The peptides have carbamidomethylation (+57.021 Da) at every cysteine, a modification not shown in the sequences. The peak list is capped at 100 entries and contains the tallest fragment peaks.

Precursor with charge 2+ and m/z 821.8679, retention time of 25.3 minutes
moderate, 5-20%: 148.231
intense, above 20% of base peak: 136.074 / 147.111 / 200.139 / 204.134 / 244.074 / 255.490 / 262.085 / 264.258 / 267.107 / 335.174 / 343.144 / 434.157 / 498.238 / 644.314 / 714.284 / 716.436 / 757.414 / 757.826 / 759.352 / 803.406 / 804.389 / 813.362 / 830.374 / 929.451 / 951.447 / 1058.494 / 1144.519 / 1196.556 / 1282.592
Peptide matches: {"CTVSHEVADCSHLK": 0.99}
PTMs: only the fixed ones
Formula: C66H107N21O24S2
Calculated monoisotopic mass: 1641.7239 Da
Cleavages seen: 8 of 13
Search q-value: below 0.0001
From protein: Toll-like receptor 3 (TLR3, O15455)
Neutral mass: 1641.721 Da
Residues whose order the peaks leave open: C1-T2, S4-H5, C10-L13
Fragment matches:
mz,ion
147.111,y1 +K
644.314,y5
759.352,y6 +D
830.374,y7 +A
929.451,y8 +V
1058.494,y9 +E
1282.592,y11 +SH
262.085,b2 +CT
714.284,b6
813.362,b7 +V
244.074,b2-H2O
343.144,b3-H2O
267.107,int HE

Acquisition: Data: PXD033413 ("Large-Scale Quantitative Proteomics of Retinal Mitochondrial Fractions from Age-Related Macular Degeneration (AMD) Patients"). Organism of origin: Homo sapiens. Experimental condition: material: retinal pigment epithelium, organelle-enriched fraction; clinical group: early AMD (Minnesota Grading System stage 2). Proteins were digested with trypsin. Measurements were performed with Orbitrap Fusion Lumos as the instrument.